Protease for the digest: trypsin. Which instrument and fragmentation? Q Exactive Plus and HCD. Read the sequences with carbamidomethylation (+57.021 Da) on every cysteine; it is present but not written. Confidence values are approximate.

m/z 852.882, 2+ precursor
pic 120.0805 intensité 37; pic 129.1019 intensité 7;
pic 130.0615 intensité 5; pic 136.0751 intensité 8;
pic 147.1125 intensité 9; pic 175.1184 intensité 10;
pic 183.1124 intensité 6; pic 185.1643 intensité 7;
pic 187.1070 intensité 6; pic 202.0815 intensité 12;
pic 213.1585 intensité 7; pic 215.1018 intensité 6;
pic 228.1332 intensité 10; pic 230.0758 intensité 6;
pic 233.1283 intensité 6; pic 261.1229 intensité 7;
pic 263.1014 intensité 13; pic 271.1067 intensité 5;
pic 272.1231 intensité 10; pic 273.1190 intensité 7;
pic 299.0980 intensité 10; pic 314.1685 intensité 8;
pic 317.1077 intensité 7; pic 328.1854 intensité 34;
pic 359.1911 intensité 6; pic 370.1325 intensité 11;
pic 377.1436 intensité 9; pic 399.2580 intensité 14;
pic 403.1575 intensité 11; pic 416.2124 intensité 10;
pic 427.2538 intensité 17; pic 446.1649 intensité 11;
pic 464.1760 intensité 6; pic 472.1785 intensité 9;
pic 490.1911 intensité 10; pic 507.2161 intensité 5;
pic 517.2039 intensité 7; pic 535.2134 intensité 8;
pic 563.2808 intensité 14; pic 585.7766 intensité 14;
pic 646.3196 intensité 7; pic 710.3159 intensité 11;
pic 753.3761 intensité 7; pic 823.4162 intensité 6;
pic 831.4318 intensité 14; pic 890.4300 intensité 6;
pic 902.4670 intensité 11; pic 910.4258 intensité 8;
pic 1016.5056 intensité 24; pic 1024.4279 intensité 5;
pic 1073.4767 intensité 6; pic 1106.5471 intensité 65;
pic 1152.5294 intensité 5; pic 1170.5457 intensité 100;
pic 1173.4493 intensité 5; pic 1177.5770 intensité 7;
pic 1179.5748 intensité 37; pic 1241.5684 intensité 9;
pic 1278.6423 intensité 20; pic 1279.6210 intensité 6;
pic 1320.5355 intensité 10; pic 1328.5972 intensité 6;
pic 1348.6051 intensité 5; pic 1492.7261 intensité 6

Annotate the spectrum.
120.08 is imm. F, 129.10 is y1-H2O, 136.08 is imm. Y, 147.11 is y1, 263.10 is b2, 273.12 is int NSA, 299.10 is int DNS-H2O, 317.11 is int DNS, 359.19 is y3, 377.14 is b3, 416.21 is y4, 446.16 is b4-H2O, 464.18 is b4, 507.22 is a5, 517.20 is b5-H2O, 535.21 is b5, 563.28 is y5, 585.78 is y10++, 646.32 is y6-CH4SO, 710.32 is y6, 910.43 is y8, 1106.55 is y10-CH4SO, 1152.53 is y10-H2O, 1170.55 is y10, 1177.58 is y11-CH4SO

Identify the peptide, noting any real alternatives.
FDNSAPYSIM(+15.99)FGPDK - confident

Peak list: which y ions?
y1, y3, y4, y5, y6, y8 and y10.

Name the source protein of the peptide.
Calnexin (AXG93_1838s1180, A0A176WEY4), residues 142 to 156; number of other genes with the same peptide: 1.